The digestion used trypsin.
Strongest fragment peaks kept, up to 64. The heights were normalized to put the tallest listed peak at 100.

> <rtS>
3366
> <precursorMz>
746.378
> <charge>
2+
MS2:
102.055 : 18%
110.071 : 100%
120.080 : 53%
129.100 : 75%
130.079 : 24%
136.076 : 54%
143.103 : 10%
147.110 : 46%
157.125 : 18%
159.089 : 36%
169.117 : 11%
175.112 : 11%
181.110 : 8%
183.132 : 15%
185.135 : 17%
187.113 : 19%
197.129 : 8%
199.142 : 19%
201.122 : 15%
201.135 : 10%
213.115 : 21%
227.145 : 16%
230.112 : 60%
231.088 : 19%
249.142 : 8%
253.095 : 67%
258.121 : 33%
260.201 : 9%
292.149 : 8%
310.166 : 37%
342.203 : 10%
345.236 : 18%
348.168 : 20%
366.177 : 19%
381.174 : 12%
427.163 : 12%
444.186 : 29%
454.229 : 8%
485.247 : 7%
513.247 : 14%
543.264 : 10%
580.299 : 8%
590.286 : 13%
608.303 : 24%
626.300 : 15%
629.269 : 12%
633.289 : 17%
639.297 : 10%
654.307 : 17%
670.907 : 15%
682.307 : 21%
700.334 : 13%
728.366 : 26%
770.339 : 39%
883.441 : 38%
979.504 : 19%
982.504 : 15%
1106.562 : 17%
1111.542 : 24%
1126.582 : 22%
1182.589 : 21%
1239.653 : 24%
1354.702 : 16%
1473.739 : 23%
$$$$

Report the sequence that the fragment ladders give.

The precursor at m/z 746.378, charge 2+, has a neutral mass of 1490.741 Da.

y ions in order from the C-terminus, measured from water plus a proton (19.018):
y1 147.110: +128.092 = K
y 979.504: +832.394 = unidentified residues
y 1126.582: +147.078 = F
y 1239.653: +113.071 = L/I
Subtract the last y ion from the whole peptide (MH+): 252.10 = possibly D + H (order not shown)

b series (read from the N-terminus; start 1.007, a proton):
b2 253.095: +252.088 = possibly D + H (order not shown)
b3 366.177: +113.082 = L/I
b4 513.247: +147.070 = F
b6 770.339: +257.092 = possibly E + Q (order not shown)
b7 883.441: +113.102 = L/I
b8 982.504: +99.063 = V
b9 1111.542: +129.038 = E
b10 1182.589: +71.047 = A
Subtracting water and the last b ion from MH+: 291.15 = possibly K + Y (order not shown)

Given the precursor mass, the b ion at 1182.589 and the y ion at 147.110 break bonds that are 163.06 apart: Y

From these steps alone: <gap 252.088>LF<gap 257.092>LVEAYK. L stands for leucine or isoleucine, which have the same mass.

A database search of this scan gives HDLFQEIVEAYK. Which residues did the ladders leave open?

- HD: calculated 252.086, observed 252.088
- QE: calculated 257.101, observed 257.092
The peptide's calculated mass is 1490.741 Da.

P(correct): 99%
Fragment annotation: y1 = 147.110, y8 = 979.504, y9 = 1126.582, y10 = 1239.653, y11 = 1354.702, b2 = 253.095, b3 = 366.177, b4 = 513.247, b6 = 770.339, b7 = 883.441, b8 = 982.504, b9 = 1111.542, b10 = 1182.589, b3-H2O = 348.168, EIV internal = 342.203, imm E = 102.055, imm H = 110.071, imm F = 120.080, imm Y = 136.076